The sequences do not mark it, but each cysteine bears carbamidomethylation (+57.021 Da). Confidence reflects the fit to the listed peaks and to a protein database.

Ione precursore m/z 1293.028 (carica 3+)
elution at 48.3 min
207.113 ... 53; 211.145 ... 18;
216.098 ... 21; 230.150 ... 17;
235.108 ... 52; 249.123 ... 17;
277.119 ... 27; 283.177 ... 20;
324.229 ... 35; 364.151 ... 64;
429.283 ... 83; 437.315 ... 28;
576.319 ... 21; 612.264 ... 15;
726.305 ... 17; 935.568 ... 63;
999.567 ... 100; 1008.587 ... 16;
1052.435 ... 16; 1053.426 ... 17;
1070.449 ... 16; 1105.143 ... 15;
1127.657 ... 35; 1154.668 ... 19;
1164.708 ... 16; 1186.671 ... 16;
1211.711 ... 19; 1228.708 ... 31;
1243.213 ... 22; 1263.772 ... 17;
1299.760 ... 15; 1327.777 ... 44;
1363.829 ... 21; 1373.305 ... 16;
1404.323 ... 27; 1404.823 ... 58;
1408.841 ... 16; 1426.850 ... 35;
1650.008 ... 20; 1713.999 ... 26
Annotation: y4 (429.283), y5 +M[+15.9949] (576.319), y10 (999.567), y11 +K (1127.657), y12 +T (1228.708), y13 +V (1327.777), y14 +V (1426.850), y17 +SSI (1713.999), y28²⁺ (1404.323), b2 +SF (235.108), b3 +E (364.151), b5 +FT (612.264), b6 +N (726.305), b10 (1070.449), y10-CH4SO (935.568), y12-CH4SO (1164.708), y13-CH4SO (1263.772), y14-H2O (1408.841), y17-CH4SO (1650.008), b10-H2O (1052.435), b10-NH3 (1053.426), a2 (207.113), int PL (211.145), int TN (216.098), int TK (230.150), int FT (249.123), int FE (277.119), int PGK (283.177), int PLL (324.229), int PLLI (437.315), y28²⁺ isotope (1404.823)
Peptide call: SFEFTNTGDAPLLIVGAESTLSSIVVTKPAAAIM[+15.9949]PGKK 90%
Elemental formula: C174H286N42O55S | Monoisotopic mass: 3876.0594 Da | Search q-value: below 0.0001 | Taxon: Flavobacterium johnsoniae | Residues whose order the peaks leave open: S1-F2, F4-T5, T7-A10, P11-L21, S22-I24, P29-I33, P35-K38

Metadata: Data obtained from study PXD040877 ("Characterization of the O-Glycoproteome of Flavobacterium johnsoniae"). The material is from Flavobacterium johnsoniae UW101. Sample conditions: strain: UW101; extract: SDS-PAGE gel bands, trypsin digest. The protease used was trypsin. The experiment used Orbitrap Fusion Lumos as its mass spectrometer.